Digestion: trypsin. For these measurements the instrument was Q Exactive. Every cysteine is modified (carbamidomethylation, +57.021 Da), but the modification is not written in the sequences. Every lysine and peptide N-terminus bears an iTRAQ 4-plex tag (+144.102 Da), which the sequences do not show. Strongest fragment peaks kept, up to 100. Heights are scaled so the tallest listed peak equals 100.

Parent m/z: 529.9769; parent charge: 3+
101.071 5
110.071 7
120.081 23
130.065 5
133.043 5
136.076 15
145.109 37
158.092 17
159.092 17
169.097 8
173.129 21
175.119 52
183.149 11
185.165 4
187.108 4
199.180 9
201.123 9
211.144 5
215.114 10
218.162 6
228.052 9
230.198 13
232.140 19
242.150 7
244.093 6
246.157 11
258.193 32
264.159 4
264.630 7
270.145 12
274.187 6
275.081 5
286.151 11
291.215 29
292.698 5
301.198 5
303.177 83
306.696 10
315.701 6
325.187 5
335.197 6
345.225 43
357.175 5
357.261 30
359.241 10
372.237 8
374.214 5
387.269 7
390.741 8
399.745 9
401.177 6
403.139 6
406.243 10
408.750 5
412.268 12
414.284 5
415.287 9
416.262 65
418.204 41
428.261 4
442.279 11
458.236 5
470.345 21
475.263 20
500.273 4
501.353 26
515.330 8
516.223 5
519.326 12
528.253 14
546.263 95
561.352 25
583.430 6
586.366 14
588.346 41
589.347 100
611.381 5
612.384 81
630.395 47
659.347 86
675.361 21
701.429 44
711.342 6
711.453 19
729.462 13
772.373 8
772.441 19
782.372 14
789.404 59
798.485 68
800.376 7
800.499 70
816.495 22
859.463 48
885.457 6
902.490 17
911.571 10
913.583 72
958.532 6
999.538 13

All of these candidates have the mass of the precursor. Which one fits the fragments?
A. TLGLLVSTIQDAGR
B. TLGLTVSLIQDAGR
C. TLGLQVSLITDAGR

Best fit: B
b and y ions with a match: 9 for A, 14 for B and 7 for C.

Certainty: secure
Assignments:
- y1, 175.119
- y2, 232.140
- y3, 303.177
- y4, 418.204
- y5, 546.263
- y6, 659.347
- y8, 859.463
- y9, 958.532
- b1, 246.157
- b2, 359.241
- b3, 416.262
- b5, 630.395
- b6, 729.462
- b7, 816.495
- y1-NH3, 158.092
- y2-NH3, 215.114
- y3-NH3, 286.151
- y4-NH3, 401.177
- y5-H2O, 528.253
- y5-H2O++, 264.630
- b5-H2O, 612.384
- b6-H2O, 711.453
- b7-H2O, 798.485
- b8-H2O, 911.571
- a1, 218.162
- int. VS-H2O, 169.097
- int. TV-CO, 173.129
- int. VS, 187.108
- int. TV, 201.123
- int. IQ, 242.150
- int. QD, 244.093
- int. IQD, 357.175
- Q immonium, 101.071
- cleaved tag, 145.109